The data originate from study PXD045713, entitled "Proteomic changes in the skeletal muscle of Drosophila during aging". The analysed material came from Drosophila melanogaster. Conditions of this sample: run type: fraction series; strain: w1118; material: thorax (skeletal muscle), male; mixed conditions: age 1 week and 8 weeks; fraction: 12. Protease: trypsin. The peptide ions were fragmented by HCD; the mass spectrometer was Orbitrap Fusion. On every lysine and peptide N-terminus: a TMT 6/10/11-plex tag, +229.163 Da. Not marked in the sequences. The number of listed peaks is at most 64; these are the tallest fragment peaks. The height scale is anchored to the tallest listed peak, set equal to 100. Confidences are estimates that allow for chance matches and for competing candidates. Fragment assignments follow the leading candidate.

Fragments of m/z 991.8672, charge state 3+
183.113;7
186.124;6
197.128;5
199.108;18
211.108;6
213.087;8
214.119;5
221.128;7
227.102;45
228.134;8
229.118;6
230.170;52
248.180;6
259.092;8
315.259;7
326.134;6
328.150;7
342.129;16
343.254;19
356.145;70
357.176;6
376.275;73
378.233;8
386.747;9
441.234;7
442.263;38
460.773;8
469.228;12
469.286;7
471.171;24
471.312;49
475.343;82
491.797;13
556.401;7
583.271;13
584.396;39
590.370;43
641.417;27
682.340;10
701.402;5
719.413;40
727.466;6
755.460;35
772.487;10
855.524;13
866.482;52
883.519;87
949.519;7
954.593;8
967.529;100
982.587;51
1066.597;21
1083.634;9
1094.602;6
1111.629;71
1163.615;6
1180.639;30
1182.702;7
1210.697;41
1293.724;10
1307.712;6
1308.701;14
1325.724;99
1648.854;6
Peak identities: y1+ +K at 376.275; y2+ +V at 475.343; y3+ +D at 590.370; y4+ +E at 719.413; y5+ +F at 866.482; y6+ +T at 967.529; y7+ +V at 1066.597; y8+ +N at 1180.639; y9+ +I at 1293.724; y12+ +PEE at 1648.854; b1+ +I at 343.254; b2+ +Q at 471.312; b3+ +L at 584.396; b4+ +G at 641.417; b5+ +N at 755.460; b6+ +Q at 883.519; b7+ +V at 982.587; b8+ +E at 1111.629; b9+ +V at 1210.697; b10+ +D at 1325.724; y4-H2O+ at 701.402; y6-H2O+ at 949.519; y8-NH3+ at 1163.615; b8-NH3+ at 1094.602; b10-H2O+ at 1307.712; b10-NH3+ at 1308.701; a1+ at 315.259; a3+ at 556.401; a5+ at 727.466; a6+ at 855.524; a7+ at 954.593; a8+ at 1083.634; a9+ at 1182.702; int. NV-CO at 186.124; int. PE-CO at 199.108; int. VE-H2O at 211.108; int. DP at 213.087; int. NV at 214.119; int. PE at 227.102; int. QV at 228.134; int. VE at 229.118; int. EE at 259.092; int. DPE at 342.129; int. PEE at 356.145; int. QVE at 357.176; int. PEEI at 469.228; int. DPEE at 471.171; int. PEEIN at 583.271; int. PEEINV at 682.340; cleaved tag at 230.170
First choice: IQLGNQVEVDPEEINVTFEDVK
Match confidence: 99%
Mods: only the fixed ones
Monoisotopic mass: 2972.5748 Da
Precursor mass error: +1.7 ppm
Bonds covered: 19 of 21
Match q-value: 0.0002
From protein: ATP-dependent zinc metalloprotease YME1L (YME1L, F3YDF1)
Location: 286-307
Residues the ladder does not order: P11-E13